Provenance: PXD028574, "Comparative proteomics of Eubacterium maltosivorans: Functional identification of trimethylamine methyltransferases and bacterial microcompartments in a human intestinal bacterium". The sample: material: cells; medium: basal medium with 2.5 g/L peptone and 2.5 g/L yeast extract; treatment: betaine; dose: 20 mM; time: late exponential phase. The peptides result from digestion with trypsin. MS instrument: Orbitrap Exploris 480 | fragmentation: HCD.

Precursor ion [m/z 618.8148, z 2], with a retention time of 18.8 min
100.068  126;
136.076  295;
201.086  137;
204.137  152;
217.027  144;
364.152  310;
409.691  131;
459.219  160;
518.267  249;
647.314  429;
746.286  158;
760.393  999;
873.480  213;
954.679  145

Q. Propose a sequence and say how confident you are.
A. EAYILETAGNR
Assignment confidence: near certain

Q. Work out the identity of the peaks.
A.
mz,ion
760.393,y7
647.314,y6
364.152,b3
136.076,Y immonium
518.267,y5
873.480,y8
459.219,b4-18
201.086,b2